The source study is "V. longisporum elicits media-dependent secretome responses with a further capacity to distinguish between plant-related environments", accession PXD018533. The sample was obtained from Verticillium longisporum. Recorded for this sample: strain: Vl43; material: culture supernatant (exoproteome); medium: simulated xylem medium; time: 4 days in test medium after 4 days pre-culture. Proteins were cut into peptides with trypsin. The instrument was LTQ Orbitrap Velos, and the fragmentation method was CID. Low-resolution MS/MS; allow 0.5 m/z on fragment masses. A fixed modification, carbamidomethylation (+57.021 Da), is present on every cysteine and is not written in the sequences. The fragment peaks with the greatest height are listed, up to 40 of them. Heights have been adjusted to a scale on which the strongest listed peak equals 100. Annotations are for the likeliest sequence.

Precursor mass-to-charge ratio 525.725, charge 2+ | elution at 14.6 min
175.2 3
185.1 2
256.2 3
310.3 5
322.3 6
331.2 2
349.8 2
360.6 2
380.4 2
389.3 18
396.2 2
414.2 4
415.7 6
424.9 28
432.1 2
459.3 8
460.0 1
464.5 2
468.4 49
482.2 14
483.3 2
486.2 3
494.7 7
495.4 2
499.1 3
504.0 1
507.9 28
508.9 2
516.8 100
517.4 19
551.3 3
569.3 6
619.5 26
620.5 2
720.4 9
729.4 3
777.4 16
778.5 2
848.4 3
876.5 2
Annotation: y2+ (322.3) | y3+ (482.2) | y4+ (619.5) | y4++ (310.3) | y5+ (720.4) | y6+ (777.4) | y6++ (389.3) | y7++ (424.9) | y8++ (468.4) | b4+ (331.2) | b6+ (569.3) | b7+ (729.4) | b8+ (876.5) | y8-H2O++ (459.3) | b2-H2O+ (185.1) | b3-H2O+ (256.2) | b5-H2O+ (414.2) | b6-H2O+ (551.3) | p-H2O++ (516.8) | y3+ 13C (483.3) | y4+ 13C (620.5) | y6+ 13C (778.5)
Sequence: DSAGTHCFR - near certain, 99%
Monoisotopic mass: 1049.4349 Da
Backbone bonds with an ion: 8 of 8
Order not fixed by the main ion series: none